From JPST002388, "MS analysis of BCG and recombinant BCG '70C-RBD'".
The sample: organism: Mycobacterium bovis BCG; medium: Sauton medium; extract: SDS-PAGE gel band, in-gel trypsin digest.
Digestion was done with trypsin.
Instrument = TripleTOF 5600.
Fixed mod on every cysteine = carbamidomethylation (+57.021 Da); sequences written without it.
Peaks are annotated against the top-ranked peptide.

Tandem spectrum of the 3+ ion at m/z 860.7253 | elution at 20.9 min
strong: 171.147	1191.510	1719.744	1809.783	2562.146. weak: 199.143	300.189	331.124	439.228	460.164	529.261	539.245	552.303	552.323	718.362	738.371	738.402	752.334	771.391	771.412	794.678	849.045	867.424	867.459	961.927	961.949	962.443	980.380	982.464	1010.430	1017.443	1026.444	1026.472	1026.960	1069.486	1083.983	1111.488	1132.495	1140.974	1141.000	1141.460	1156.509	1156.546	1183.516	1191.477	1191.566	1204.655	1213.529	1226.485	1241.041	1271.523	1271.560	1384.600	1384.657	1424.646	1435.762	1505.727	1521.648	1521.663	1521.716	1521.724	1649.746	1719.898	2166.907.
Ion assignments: 439.228 = y3+ +YTR, 552.323 = y4+ +I, 738.402 = y5+ +W, 867.424 = y6+ +E, 982.464 = y7+ +D, 1069.486 = y8+ +S, 1156.509 = y9+ +S, 1271.560 = y10+ +D, 1384.657 = y11+ +I, 1521.716 = y12+ +H, 1649.746 = y13+ +Q, 1809.783 = y14+ +C, 961.949 = y15++ +I, 1026.472 = y16++ +E, 2166.907 = y17+ +D, 1083.983 = y17++, 1141.000 = y18++ +N, 1191.510 = y19++ +T, 794.678 = y19+++, 1241.041 = y20++ +V, 199.143 = b2+ +VV, 300.189 = b3+ +T, 529.261 = b5+ +ND, 771.391 = b7+ +EI, 1424.646 = b12+, 752.334 = y12-H2O++, 1017.443 = y16-H2O++, 1132.495 = y18-NH3++, 171.147 = a2+, 331.124 = internal TND, 460.164 = internal TNDE, 539.245 = internal ICQH, 962.443 = y15++ 13C, 1026.960 = y16++ 13C
Likeliest peptide: VVTNDEICQHIDSSDEWIYTR - almost certain
Modified residues: only the fixed ones
Share of listed intensity explained: 61%
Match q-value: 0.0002
Neutral mass: 2579.154 Da
Residues the ladder does not order: Y19-R21